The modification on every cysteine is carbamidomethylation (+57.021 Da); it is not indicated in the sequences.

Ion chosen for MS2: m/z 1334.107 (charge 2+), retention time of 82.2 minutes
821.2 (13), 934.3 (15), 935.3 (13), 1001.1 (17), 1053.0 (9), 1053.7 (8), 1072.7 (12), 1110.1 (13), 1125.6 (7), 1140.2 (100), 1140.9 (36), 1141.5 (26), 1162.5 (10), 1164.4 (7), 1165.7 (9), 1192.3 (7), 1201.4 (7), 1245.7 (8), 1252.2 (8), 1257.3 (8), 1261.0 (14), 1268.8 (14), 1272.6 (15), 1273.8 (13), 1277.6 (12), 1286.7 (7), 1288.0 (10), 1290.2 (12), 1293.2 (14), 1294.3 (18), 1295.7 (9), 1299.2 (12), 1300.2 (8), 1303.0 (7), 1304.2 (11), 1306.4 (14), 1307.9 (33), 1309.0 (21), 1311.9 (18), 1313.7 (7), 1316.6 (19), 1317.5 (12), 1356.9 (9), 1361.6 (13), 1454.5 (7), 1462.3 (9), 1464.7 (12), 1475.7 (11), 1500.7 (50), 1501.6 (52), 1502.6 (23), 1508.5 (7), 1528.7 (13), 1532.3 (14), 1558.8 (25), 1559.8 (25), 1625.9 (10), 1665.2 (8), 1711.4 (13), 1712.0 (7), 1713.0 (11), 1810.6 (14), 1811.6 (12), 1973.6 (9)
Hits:
* YQQAFGYSSEDVQMVIESMAAQGK: uncertain, 60%
* something else: uncertain, 40%
Neutral mass: 2666.199 Da
Fragment assignments: 821.2 = y8, 934.3 = y9, 1164.4 = y11

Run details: Digestion: trypsin. Which fragmentation method? CID. The fragment scans are low resolution (about ±0.5 m/z).